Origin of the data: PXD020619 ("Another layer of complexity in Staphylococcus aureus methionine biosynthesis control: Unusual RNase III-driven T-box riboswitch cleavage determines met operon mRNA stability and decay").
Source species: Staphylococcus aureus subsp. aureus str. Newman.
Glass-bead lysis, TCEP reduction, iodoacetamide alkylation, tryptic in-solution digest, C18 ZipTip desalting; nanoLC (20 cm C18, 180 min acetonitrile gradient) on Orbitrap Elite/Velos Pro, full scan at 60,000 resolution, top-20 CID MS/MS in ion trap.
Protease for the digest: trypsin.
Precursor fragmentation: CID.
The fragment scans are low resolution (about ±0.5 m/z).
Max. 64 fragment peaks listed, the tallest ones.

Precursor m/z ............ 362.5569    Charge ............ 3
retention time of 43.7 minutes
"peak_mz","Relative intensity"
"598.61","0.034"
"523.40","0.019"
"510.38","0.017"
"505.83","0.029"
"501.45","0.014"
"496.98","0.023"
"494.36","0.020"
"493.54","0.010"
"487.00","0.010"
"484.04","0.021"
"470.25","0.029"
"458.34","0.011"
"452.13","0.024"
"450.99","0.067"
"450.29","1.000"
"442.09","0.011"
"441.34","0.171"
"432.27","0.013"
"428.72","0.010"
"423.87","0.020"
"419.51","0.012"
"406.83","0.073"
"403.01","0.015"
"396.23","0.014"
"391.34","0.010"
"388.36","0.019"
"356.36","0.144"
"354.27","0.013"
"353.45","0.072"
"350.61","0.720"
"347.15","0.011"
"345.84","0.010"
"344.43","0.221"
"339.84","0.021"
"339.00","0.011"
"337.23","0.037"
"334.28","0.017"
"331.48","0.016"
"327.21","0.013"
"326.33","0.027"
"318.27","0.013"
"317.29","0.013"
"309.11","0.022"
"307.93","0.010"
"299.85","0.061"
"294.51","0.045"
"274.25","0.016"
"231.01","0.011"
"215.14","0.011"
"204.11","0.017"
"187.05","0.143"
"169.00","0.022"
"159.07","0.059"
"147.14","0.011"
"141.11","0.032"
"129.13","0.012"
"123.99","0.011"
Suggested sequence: GESTIPLIKK
ID confidence: 99%
Mods: none; Molecular formula: C49H88N12O15; Monoisotopic mass: 1084.6492 Da; Explained intensity: 46%; Bond coverage: 3 of 9; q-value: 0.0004; Protein's organism: Staphylococcus aureus; Order not shown by the fragments: G1-E2, S3-T4, P6-K10
Ions assigned: 159.07 (a2), 169.00 (b2-H2O), 187.05 (b2), 299.85 (y5²⁺), 356.36 (y6²⁺), 441.34 (y8-H2O²⁺), 450.29 (y8²⁺), 598.61 (y5)